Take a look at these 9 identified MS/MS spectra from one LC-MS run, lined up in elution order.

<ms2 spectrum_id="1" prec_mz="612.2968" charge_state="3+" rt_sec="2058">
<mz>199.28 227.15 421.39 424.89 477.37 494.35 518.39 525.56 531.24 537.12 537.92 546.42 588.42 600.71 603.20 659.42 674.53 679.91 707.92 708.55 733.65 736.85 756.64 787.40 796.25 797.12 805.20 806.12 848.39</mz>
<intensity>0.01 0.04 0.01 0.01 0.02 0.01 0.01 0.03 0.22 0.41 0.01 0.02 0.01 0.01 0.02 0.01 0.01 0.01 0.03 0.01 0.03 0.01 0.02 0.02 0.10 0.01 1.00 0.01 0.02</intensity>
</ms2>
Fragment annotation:
733.65  y(6)
707.92  y(12)++
805.20  y(14)++
227.15  b(2)
787.40  b(14)++
796.25  y(14)-H2O++
ID: LLPPPPEDQDQQNTDK
Est. probability: 99%
Mods: none | Elemental formula: C78H123N21O30 | Backbone bonds with an ion: 4 of 15 | Order not shown by the fragments: P5-D10, Q11-T14, D15-K16

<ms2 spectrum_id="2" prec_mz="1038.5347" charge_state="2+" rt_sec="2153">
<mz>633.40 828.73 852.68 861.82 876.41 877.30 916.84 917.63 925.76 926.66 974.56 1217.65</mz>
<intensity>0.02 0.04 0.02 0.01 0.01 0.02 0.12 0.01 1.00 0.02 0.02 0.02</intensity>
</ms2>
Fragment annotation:
974.56  y(8)
828.73  y(14)++
925.76  y(16)++
916.84  y(16)-H2O++ or y(16)-NH3++
ID: LLPPPPEDQDQQNTDKIK
Est. probability: 90%
Mods: none | Elemental formula: C90H146N24O32 | Backbone bonds with an ion: 3 of 17 | Order not shown by the fragments: P5-D10, Q11-K18

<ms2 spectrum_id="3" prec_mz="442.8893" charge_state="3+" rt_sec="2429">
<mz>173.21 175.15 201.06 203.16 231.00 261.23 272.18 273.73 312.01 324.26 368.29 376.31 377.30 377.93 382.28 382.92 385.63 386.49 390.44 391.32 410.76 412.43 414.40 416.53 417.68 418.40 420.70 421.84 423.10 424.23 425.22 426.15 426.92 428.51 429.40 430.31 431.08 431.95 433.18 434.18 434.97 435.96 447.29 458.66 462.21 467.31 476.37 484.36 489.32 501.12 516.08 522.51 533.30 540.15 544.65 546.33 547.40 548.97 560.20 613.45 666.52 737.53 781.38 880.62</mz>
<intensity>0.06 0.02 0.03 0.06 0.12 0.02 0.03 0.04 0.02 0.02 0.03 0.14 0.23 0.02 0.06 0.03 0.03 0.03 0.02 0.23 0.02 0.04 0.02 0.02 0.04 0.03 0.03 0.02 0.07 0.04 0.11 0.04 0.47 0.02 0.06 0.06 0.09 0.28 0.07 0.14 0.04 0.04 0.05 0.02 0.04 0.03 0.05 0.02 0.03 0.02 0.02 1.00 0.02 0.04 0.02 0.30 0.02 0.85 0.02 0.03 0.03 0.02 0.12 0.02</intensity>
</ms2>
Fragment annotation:
175.15  y(1)
376.31  y(3)
447.29  y(4)
546.33  y(5)
273.73  y(5)++
548.97  y(9)++
613.45  y(10)++
231.00  b(2)
781.38  b(6)
391.32  b(6)++
476.37  b(8)++
272.18  y(2)-NH3
431.95  b(7)-H2O++
203.16  a(2)
547.40  y(5) iso1
ID: TEWHNIVASNR
Est. probability: 99%
Mods: none | Elemental formula: C57H87N19O18 | Backbone bonds with an ion: 6 of 10 | Order not shown by the fragments: W3-I6, S9-N10

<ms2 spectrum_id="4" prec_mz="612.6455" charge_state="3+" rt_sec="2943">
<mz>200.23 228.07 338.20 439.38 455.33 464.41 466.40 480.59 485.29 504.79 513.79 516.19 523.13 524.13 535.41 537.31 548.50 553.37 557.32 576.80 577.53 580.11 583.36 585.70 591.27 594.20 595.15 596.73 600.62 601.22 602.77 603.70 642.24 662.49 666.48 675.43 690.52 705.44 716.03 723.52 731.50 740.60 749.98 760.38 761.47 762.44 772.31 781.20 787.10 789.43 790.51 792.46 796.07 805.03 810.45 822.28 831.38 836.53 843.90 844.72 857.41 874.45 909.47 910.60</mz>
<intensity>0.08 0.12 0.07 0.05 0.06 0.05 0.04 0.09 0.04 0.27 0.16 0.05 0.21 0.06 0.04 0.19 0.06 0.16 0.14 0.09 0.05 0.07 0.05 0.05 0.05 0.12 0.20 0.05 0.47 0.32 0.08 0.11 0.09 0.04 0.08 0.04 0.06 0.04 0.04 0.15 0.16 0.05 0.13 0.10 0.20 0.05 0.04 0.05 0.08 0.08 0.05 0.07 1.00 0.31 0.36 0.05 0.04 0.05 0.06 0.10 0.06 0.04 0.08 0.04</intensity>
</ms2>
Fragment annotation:
338.20  y(2)
439.38  y(3)
553.37  y(4)
666.48  y(5)
723.52  y(6)
810.45  y(7)
740.60  y(14)++
805.03  y(15)++
228.07  b(2)
485.29  b(5)
464.41  b(9)++
513.79  b(10)++
557.32  b(11)++
642.24  b(13)++
749.98  b(15)++
535.41  y(4)-H2O
705.44  y(6)-H2O
792.46  y(7)-H2O
731.50  y(14)-H2O++
796.07  y(15)-H2O++
504.79  b(10)-H2O++
576.80  b(12)-H2O++
200.23  a(2)
ID: NIEGANVQTVSGLNTYR
Est. probability: 99%
Mods: none | Elemental formula: C77H126N24O28 | Backbone bonds with an ion: 10 of 16 | Order not shown by the fragments: N1-I2, G4-A5, N6-T9, Y16-R17

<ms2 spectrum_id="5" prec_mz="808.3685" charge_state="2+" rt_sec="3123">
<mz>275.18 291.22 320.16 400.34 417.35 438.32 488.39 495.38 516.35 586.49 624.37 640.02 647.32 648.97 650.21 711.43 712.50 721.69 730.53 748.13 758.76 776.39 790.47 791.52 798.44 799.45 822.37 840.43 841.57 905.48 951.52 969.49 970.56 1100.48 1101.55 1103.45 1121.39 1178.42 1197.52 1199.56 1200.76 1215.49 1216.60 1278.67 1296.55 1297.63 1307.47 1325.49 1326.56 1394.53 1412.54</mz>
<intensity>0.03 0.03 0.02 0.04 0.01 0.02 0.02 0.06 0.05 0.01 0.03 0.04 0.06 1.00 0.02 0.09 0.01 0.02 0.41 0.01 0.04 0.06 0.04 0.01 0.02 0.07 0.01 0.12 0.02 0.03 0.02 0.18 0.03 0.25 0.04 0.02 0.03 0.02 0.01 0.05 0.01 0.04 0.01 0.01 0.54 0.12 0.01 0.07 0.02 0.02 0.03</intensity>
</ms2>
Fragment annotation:
291.22  y(3)
438.32  y(4)
495.38  y(5)
624.37  y(6)
711.43  y(7)
840.43  y(8)
969.49  y(9)
1100.48  y(10)
1199.56  y(11)
1296.55  y(12)
648.97  y(12)++
730.53  y(13)++
320.16  b(3)
516.35  b(5)
647.32  b(6)
776.39  b(7)
905.48  b(8)
1121.39  b(10)
1325.49  b(12)
1412.54  b(13)
822.37  y(8)-H2O
640.02  y(12)-H2O++
799.45  precursor-H2O++
712.50  y(7) iso1
841.57  y(8) iso1
970.56  y(9) iso1
1101.55  y(10) iso1
1200.76  y(11) iso1
1297.63  y(12) iso1
1326.56  b(12) iso1
ID: VGYPVMEESEGFSGK
Est. probability: 99%
Mods: none | Elemental formula: C71H106N16O25S | Backbone bonds with an ion: 12 of 14 | Order not shown by the fragments: V1-G2, G14-K15

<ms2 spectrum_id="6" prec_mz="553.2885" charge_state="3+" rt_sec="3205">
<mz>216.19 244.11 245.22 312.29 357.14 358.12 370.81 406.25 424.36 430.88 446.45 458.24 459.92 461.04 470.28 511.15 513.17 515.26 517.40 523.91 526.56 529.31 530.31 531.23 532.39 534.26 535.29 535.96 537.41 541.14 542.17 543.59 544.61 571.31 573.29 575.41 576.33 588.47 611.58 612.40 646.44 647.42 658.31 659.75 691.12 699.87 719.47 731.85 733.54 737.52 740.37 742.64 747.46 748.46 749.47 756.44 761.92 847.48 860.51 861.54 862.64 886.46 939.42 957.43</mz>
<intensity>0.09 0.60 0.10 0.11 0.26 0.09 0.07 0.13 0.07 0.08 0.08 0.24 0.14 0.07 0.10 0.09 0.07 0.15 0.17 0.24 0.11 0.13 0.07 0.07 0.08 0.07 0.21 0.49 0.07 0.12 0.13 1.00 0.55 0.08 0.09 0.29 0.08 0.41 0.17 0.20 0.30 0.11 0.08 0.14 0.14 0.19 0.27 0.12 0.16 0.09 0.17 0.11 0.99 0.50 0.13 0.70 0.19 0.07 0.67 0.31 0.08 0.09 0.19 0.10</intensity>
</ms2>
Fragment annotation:
517.40  y(4)
588.47  y(5)
719.47  y(6)
847.48  y(7)
424.36  y(7)++
459.92  y(8)++
523.91  y(9)++
573.29  y(10)++
737.52  y(13)++
513.17  b(5)
612.40  b(6)
740.37  b(7)
370.81  b(7)++
406.25  b(8)++
939.42  b(9)
470.28  b(9)++
535.96  b(10)++
699.87  b(13)++
756.44  b(14)++
691.12  b(13)-H2O++
747.46  b(14)-H2O++
ID: LAAQEVQAQMAEQLK
Est. probability: 90%
Mods: none | Elemental formula: C70H120N20O24S | Backbone bonds with an ion: 10 of 14 | Order not shown by the fragments: L1-A2, A3-E5, E12-Q13

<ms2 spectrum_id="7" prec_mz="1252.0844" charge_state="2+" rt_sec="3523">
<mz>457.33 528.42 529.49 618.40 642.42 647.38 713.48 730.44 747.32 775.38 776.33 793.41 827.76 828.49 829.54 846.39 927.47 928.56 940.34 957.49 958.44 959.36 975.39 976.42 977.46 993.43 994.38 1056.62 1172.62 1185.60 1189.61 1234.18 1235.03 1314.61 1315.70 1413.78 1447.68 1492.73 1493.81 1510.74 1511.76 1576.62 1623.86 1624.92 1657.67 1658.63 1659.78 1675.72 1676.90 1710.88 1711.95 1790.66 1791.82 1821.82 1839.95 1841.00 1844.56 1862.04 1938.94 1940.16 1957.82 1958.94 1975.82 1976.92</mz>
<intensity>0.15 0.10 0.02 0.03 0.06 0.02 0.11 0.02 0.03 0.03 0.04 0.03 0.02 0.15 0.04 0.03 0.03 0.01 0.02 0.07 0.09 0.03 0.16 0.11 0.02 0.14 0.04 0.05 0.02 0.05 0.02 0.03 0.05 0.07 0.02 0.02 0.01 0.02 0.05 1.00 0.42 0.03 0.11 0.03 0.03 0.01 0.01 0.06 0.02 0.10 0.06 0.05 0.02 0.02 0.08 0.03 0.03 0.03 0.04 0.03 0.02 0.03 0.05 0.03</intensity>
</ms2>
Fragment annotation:
457.33  y(4)
528.42  y(5)
642.42  y(6)
713.48  y(7)
828.49  y(8)
927.47  y(9)
1056.62  y(10)
1185.60  y(11)
1314.61  y(12)
1510.74  y(14)
1623.86  y(15)
1710.88  y(16)
1839.95  y(17)
1938.94  y(18)
793.41  b(7)
993.43  b(9)
1189.61  b(11)
1447.68  b(13)
1576.62  b(14)
1675.72  b(15)
1862.04  b(17)
1975.82  b(18)
1492.73  y(14)-H2O
1493.81  y(14)-NH3
1821.82  y(17)-H2O
647.38  b(6)-NH3
775.38  b(7)-H2O
776.33  b(7)-NH3
975.39  b(9)-H2O
1172.62  b(11)-NH3
1957.82  b(18)-H2O
529.49  y(5) iso1
829.54  y(8) iso1
928.56  y(9) iso1
994.38  b(9) iso1
1315.70  y(12) iso1
1511.76  y(14) iso1
1624.92  y(15) iso1
1676.90  b(15) iso1
1711.95  y(16) iso1
1841.00  y(17) iso1
1976.92  b(18) iso1
ID: TGNYEVESLPVEEEVDANAPANR
Est. probability: 99%
Mods: none | Elemental formula: C105H163N29O42 | Backbone bonds with an ion: 14 of 22 | Order not shown by the fragments: T1-E5, P10-V11, P20-R23

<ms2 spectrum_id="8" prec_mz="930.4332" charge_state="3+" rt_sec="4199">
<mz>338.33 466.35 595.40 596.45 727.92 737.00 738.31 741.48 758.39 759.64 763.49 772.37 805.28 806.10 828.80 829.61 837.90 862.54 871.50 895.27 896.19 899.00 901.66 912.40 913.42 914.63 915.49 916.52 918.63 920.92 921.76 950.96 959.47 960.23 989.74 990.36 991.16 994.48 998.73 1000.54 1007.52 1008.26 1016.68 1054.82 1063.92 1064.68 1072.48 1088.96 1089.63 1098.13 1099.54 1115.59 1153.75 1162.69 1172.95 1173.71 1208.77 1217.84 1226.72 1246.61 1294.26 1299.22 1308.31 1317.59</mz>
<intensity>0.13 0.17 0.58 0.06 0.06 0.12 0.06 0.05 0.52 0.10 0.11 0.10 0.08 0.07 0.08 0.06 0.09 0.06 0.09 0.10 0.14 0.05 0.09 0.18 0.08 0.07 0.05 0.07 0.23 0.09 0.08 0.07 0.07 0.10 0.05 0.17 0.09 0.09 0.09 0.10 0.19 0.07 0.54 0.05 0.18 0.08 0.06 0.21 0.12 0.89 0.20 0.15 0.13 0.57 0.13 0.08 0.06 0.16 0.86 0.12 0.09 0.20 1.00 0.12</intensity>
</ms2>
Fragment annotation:
466.35  y(3)
595.40  y(4)
758.39  y(5)
871.50  y(6)
1000.54  y(7)
1115.59  y(8)
1246.61  y(9)
1317.59  y(10)
916.52  b(8)
737.00  b(16)++
772.37  b(17)++
837.90  b(18)++
960.23  b(20)++
1016.68  b(21)++
1098.13  b(22)++
1162.69  b(23)++
1308.31  b(25)++
741.48  y(5)-NH3
727.92  b(16)-H2O++
763.49  b(17)-H2O++
1007.52  b(21)-H2O++
1153.75  b(23)-H2O++
1299.22  b(25)-H2O++
338.33  y(2) or b(3)
1217.84  b(24)-H2O++ or y(23)-H2O++
1226.72  y(23)++ or b(24)++
596.45  y(4) iso1
ID: TVHVSTYQAASGAGAAAMDELYEQYR
Est. probability: 99%
Mods: none | Elemental formula: C120H181N33O42S | Backbone bonds with an ion: 10 of 25 | Order not shown by the fragments: T1-Q8, A9-A16, Q24-Y25

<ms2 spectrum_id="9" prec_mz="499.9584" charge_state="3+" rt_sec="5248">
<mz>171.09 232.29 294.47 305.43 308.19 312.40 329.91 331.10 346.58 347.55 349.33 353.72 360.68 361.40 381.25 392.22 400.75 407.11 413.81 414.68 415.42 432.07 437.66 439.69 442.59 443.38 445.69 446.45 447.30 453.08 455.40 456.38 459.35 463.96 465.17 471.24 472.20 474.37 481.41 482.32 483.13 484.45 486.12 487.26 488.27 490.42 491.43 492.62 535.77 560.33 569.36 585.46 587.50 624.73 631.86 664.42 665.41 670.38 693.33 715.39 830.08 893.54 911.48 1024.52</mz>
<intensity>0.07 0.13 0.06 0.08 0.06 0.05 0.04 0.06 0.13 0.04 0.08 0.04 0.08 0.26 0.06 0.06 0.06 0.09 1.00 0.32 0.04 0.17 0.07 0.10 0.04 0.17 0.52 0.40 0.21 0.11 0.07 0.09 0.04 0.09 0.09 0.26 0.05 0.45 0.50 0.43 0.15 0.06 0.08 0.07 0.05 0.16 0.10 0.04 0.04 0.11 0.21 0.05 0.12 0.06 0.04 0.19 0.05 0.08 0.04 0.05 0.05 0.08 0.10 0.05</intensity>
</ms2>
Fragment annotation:
232.29  y(2)
361.40  y(3)
474.37  y(4)
587.50  y(5)
294.47  y(5)++
715.39  y(6)
471.24  y(8)++
585.46  y(10)++
664.42  y(12)++
171.09  b(2)
670.38  b(7)
456.38  b(9)++ or y(4)-H2O
569.36  b(11)++ or y(5)-H2O
ID: GITGEVLLQLLEGR
Est. probability: 99%
Mods: none | Elemental formula: C66H116N18O21 | Backbone bonds with an ion: 9 of 13 | Order not shown by the fragments: G1-I2, T3-G4, E5-V6, G13-R14

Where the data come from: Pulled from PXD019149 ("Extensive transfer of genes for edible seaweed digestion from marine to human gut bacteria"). The specimen is from Bacteroides thetaiotaomicron. Sample details: strain: 3731. The digest was prepared with trypsin. The fragmentation method was CID, and the measurements were made on LTQ Orbitrap Classic. Low-resolution MS/MS; allow 0.5 m/z on fragment masses.